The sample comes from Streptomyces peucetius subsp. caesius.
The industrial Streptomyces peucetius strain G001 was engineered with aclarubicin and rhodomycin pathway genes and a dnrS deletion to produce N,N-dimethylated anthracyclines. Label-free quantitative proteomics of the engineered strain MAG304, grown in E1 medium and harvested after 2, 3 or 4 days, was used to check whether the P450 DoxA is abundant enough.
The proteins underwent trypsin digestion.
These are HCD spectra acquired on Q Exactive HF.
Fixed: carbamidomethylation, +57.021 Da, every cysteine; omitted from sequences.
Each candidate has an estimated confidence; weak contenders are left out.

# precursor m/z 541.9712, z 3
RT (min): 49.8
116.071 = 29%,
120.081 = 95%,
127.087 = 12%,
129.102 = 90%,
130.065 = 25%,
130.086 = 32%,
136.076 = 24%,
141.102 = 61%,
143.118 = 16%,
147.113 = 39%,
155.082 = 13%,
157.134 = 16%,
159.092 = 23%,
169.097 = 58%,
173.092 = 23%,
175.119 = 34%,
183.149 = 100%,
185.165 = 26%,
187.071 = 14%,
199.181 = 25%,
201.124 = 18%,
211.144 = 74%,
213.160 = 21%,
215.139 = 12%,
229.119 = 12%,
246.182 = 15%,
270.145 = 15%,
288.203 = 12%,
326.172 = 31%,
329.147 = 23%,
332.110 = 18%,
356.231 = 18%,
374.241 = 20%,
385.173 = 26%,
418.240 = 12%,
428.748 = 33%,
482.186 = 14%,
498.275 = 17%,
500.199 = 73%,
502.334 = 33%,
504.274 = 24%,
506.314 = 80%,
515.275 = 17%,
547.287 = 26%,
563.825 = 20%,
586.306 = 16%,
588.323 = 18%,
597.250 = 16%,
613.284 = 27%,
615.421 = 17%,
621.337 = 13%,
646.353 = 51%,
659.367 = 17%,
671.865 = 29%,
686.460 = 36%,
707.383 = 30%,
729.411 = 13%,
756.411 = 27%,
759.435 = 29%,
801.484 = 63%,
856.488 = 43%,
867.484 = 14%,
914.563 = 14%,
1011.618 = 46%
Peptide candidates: no reliable match
Precursor neutral mass: 1622.892 Da